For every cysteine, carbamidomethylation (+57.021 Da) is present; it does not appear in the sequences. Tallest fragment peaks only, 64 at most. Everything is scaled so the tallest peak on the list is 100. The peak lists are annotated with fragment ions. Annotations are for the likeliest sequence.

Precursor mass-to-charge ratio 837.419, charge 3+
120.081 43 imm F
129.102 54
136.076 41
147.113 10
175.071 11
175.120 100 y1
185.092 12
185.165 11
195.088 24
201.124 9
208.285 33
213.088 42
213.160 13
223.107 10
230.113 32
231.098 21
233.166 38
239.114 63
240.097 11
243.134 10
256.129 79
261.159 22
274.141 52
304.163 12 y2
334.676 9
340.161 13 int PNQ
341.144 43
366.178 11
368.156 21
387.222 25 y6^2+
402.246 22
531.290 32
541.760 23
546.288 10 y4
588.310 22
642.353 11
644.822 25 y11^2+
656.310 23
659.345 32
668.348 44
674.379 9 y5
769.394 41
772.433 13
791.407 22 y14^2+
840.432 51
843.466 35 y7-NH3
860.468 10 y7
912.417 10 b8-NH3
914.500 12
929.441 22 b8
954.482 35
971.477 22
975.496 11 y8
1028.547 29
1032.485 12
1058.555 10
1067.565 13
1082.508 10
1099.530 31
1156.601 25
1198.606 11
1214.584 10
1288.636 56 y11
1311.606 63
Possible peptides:
- IPNQFQSNPPVPTDDSVKIEER: strong
Mods: none
Chemical formula: C109H172N30O38
Intensity explained: 24%
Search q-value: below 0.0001
Protein's organism: Felis catus
Precursor neutral mass: 2509.235 Da
Probably co-isolated: SSVLVTHTELMPDQMATHEVQR (3+, m/z 837.08): b2 at 175.071, b3 at 274.141, y3 at 402.246, y4 at 531.290, y5 at 668.348, y6 at 769.394, y7 at 840.432, b9 at 954.482, b10 at 1067.565, y9 at 1099.530, b11 at 1198.606, y11 at 1311.606

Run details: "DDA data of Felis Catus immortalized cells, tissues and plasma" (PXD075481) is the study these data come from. The sample derives from Felis catus. The sample was digested using trypsin. Measured on Q Exactive HF (HCD).